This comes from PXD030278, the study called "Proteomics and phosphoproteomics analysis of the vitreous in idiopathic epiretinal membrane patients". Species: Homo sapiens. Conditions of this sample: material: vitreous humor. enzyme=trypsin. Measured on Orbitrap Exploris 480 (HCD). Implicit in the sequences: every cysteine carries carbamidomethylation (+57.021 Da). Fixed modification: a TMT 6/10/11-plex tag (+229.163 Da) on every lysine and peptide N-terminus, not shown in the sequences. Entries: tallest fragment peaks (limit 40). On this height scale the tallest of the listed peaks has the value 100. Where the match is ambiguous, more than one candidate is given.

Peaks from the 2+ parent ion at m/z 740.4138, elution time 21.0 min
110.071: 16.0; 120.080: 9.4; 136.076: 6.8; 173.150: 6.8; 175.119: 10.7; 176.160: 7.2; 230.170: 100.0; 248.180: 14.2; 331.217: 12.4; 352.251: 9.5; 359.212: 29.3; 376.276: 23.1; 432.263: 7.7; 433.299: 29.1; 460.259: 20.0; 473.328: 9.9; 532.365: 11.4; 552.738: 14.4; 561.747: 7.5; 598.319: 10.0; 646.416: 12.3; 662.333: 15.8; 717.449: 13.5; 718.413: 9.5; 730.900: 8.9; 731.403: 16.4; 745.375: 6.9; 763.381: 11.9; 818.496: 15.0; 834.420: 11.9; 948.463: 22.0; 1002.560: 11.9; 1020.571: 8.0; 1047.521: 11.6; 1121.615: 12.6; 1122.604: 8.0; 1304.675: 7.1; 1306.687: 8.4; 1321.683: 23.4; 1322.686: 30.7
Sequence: ETW(ox)TANVGK
Confidence: 0.90
Modified residues: oxidation on W3
Explained intensity: 65%
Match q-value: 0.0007
From protein: Prothrombin (F2, P00734)
Neutral mass: 1478.813 Da
Order taken from the database: none
Ion assignments: 230.170 intact tag | 359.212 b1 | 433.299 y2 | 376.276 y1 | 948.463 b6 | 460.259 b2 | 731.403 p-H2O²⁺ | 662.333 b3 | 818.496 y6 | 717.449 y5 | 1121.615 y8 | 331.217 a1 | 646.416 y4 | 834.420 b5 | 1002.560 y7-H2O | 763.381 b4 | 1047.521 b7 | 532.365 y3 | 1020.571 y7 | 432.263 a2 | 745.375 b4-H2O